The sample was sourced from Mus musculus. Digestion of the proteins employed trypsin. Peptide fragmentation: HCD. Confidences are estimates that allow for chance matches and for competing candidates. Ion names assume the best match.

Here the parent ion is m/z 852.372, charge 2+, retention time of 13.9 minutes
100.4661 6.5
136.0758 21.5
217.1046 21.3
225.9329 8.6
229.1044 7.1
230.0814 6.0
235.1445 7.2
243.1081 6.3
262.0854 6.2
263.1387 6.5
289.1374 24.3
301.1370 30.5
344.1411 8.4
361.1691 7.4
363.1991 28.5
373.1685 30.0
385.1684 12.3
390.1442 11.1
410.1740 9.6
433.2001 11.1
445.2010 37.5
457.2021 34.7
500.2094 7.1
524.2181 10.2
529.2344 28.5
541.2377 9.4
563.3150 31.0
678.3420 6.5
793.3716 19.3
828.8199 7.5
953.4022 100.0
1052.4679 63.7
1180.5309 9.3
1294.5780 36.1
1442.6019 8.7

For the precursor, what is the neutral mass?
1702.729 Da, i.e. (m/z − 1.00728) × 2.

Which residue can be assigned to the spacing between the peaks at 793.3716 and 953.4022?
The interval measures 160.0306 and matches cysteine (C) with carbamidomethylation, residue mass 160.0306.

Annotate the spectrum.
{"136.0758": "imm Y", "235.1445": "a2", "243.1081": "int(NQ)", "262.0854": "int(M(+15.99)N)", "263.1387": "b2", "363.1991": "y3", "390.1442": "int(M(+15.99)NQ)", "410.1740": "b3", "524.2181": "b4", "563.3150": "y5", "678.3420": "y6", "793.3716": "y7", "953.4022": "y8", "1052.4679": "y9", "1180.5309": "y10", "1294.5780": "y11", "1442.6019": "b12"}

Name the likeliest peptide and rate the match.
VYM(+15.99)NQVC(+57.02)DDTVTSR
Confidence in the match: 0.99

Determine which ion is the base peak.
At m/z 953.4022 the ion is y8, which denotes the last 8 residues (CDDTVTSR), charge 1+.

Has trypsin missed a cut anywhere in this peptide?
There are none.

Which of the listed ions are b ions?
b2, b3, b4 and b12.

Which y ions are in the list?
y3, y5, y6, y7, y8, y9, y10 and y11.